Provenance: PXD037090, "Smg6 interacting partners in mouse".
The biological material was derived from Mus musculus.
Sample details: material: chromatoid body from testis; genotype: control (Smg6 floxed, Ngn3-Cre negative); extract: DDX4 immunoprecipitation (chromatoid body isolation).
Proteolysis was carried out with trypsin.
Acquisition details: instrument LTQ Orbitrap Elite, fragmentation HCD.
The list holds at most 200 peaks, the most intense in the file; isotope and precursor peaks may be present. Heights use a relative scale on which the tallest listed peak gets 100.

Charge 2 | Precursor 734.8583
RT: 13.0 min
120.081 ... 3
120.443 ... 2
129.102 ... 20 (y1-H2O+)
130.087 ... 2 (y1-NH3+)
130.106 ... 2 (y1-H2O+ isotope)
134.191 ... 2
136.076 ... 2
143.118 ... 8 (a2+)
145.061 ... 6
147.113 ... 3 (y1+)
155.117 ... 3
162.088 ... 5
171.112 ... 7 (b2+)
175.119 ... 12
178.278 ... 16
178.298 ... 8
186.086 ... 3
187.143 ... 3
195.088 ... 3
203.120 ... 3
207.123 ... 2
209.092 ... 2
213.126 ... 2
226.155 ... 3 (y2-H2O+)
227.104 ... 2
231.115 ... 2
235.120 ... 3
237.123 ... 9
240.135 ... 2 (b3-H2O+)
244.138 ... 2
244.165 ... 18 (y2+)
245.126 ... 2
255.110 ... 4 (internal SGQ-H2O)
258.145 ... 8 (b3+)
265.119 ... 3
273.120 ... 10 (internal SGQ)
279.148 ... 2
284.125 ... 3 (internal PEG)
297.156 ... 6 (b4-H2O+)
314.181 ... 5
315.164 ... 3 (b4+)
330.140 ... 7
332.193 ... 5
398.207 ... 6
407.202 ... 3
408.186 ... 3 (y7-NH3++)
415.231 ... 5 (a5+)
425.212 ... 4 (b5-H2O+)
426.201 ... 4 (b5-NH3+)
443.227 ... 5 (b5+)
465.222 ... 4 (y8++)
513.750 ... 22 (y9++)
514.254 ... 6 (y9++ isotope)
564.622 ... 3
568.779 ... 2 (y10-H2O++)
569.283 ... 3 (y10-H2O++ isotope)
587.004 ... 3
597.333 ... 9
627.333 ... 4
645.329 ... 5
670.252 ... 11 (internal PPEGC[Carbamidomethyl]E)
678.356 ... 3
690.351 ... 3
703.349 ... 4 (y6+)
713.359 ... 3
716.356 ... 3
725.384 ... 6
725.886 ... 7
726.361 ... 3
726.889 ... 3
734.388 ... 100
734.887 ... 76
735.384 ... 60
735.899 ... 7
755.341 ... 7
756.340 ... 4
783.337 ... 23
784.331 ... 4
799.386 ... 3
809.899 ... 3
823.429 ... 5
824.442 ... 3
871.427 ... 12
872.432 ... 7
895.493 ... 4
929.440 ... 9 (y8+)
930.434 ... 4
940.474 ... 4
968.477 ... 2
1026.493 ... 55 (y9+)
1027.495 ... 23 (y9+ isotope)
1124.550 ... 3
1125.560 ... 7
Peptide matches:
  GLSGQPPEGC[Carbamidomethyl]EIPK - near certain
Mods: carbamidomethylation on C10
Theoretical neutral mass: 1467.7028 Da
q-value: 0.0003
Source protein: A-kinase anchor protein 3 (Akap3, O88987)
Precursor neutral mass: 1467.702 Da
Order taken from the database: G1-L2, P7-E8, G9-I12